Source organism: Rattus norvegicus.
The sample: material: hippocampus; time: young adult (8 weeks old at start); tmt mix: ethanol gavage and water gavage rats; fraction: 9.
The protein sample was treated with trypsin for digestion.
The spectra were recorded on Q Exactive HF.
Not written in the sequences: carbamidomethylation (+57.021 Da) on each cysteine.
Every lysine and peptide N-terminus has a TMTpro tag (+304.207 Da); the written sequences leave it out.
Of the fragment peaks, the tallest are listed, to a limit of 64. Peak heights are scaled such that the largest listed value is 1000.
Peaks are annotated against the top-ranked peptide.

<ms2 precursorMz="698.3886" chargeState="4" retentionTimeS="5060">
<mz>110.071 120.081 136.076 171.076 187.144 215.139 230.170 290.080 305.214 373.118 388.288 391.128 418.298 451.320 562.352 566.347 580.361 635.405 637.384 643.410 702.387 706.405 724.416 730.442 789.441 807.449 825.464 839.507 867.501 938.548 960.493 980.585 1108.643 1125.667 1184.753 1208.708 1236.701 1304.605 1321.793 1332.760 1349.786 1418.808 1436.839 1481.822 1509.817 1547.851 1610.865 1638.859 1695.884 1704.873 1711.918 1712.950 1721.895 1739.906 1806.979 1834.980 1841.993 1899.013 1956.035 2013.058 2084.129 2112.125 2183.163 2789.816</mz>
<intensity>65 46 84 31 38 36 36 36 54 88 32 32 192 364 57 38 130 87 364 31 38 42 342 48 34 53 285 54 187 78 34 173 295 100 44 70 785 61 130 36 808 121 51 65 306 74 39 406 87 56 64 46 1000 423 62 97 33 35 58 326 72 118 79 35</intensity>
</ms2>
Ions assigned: {"y1": 451.320, "y2": 580.361, "y3": 637.384, "y4": 724.416, "y5": 825.464, "y6": 938.548, "b1": 418.298, "b3": 643.410, "b4": 730.442, "b5": 867.501, "b6": 980.585, "b7": 1108.643, "b8": 1236.701, "b9": 1349.786, "b10": 1509.817, "b11": 1638.859, "b12": 1739.906, "y2-H2O": 562.352, "y4-H2O": 706.405, "y5-H2O": 807.449, "b9-NH3": 1332.760, "b12-H2O": 1721.895, "b13-H2O": 1834.980, "a5": 839.507, "a8": 1208.708, "a9": 1321.793, "a10": 1481.822, "a11": 1610.865, "a12": 1711.918, "TI-CO internal": 187.144, "TI internal": 215.139, "CE internal": 290.080, "CET-H2O internal": 373.118, "CET internal": 391.128, "imm. H": 110.071, "intact tag": 305.214}
ID: IPQSHIQQICETILTSGEK
Posterior probability: 99%
Molecular formula: C109[13C]14H206N28[15N]4O38S
Theoretical neutral mass: 2789.5243 Da
Mass error: +0.4 ppm
Intensity explained: 79%
Organism: Rattus norvegicus
Residues the ladder does not order: P2-Q3